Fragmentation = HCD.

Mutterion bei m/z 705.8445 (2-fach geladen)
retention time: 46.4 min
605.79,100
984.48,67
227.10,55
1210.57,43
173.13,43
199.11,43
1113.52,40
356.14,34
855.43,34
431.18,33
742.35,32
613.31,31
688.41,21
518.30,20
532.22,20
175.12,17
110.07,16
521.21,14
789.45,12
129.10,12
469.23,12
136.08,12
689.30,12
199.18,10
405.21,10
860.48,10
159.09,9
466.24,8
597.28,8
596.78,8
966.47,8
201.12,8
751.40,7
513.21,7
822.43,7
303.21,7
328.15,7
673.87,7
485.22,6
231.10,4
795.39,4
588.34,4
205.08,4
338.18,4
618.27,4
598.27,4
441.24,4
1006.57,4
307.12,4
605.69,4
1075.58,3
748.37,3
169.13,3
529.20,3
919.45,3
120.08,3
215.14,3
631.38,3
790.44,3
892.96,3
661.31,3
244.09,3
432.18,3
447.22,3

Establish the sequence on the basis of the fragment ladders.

Precursor m/z 705.8445, charge 2+, neutral mass 1409.674 Da.

y ions read from the C-terminal end; the starting point is water plus a proton (19.018):
y1 175.12: +156.10 = R
y2 338.18: +163.06 = Y
y3 466.24: +128.06 = Q
y4 613.31: +147.07 = F
y5 742.35: +129.04 = E
y6 855.43: +113.08 = L/I
y7 984.48: +129.05 = E
y8 1113.52: +129.04 = E
y9 1210.57: +97.05 = P
From: last y ion; to: whole peptide (MH+); difference: 200.11 = maybe L/I + S, or T + V; order not shown

Sequence with mass gaps: [gap 200.11]PEELEFQYR. L stands for leucine or isoleucine, which have the same mass.

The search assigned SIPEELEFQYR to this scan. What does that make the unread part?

200.11: SI, 200.116 by calculation
The peptide's calculated mass is 1409.683 Da.

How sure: 99%
Matched peaks:
  605.79 y9^2+
  984.48 y7
  227.10 int(PE)
  1210.57 y9
  173.13 a2
  199.11 int(PE-CO)
  1113.52 y8
  356.14 int(PEE)
  855.43 y6
  742.35 y5
  613.31 y4
  175.12 y1
  469.23 int(IPEE)
  136.08 immonium Y
  466.24 y3
  597.28 y9-H2O^2+ 13C
  596.78 y9-H2O^2+
  966.47 y7-H2O
  201.12 b2
  338.18 y2
  598.27 int(PEELE)
  120.08 immonium F